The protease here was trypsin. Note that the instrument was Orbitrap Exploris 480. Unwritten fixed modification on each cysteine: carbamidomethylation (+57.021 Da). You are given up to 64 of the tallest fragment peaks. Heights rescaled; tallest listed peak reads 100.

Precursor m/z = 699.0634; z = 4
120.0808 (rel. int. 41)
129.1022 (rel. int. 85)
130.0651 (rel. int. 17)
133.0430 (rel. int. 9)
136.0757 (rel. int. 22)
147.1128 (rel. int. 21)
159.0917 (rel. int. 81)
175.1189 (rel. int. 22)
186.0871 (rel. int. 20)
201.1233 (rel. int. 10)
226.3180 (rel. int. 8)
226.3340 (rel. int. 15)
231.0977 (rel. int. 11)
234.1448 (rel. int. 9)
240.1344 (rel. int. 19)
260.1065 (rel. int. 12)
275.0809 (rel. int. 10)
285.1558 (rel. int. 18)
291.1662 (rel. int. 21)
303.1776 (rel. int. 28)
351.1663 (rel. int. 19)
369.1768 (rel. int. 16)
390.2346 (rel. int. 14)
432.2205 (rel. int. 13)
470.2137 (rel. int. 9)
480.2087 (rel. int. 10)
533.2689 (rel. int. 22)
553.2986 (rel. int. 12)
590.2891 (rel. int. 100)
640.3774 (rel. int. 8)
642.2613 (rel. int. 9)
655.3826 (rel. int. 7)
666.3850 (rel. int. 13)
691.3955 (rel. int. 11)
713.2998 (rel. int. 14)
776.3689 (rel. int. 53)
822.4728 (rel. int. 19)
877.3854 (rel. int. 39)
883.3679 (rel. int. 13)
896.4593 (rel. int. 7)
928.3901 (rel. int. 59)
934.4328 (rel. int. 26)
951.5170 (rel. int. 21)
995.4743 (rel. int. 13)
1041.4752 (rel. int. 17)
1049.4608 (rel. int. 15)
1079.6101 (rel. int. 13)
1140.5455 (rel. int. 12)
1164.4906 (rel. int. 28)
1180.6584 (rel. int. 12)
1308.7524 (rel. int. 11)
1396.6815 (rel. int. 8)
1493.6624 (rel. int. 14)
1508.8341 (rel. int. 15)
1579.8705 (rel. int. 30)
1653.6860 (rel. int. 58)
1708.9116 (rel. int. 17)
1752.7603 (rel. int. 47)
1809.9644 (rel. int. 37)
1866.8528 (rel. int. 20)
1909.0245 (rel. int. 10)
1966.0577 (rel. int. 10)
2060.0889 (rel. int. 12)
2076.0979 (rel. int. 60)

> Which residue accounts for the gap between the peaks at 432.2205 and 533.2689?
Spacing 101.0484 -> threonine (T), residue mass 101.0477.

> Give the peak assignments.
y1 +R (175.12), y2 +Q (303.18), y3 +E (432.22), y4 +T (533.27), y5 +G (590.29), y6 +W (776.37), y8 +GT (934.43), y9 +D (1049.46), y10 +D (1164.49), y13 +NSK (1493.66), y14 +C (1653.69), y15 +V (1752.76), b4 (470.21), b6 +GD (642.26), b7 +A (713.30), b9 +NT (928.39), b10 +I (1041.48), b11 +V (1140.55), TE internal (231.10), VC internal (260.11), CN internal (275.08), immonium F (120.08), immonium C(cam) (133.04), immonium W (159.09)

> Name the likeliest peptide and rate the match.
FNAHGDANTIVCNSKDDGTWGTEQR (near certain)
Likely co-fragmented peptide: QGVTEAAEKTKEGVLYVGSK, charge 3, m/z 698.71; its peaks: y1 (147.11), b2 (186.09), y2 (234.14), b3 (285.16), y3 (291.17), y4 (390.23), y5 (553.30), y6 (666.39), y8 (822.47), y9 (951.52), y10 (1079.61), y11 (1180.66), y12 (1308.75), y14 (1508.83), y15 (1579.87), y16 (1708.91), y17 (1809.96), y18 (1909.02), y19 (1966.06)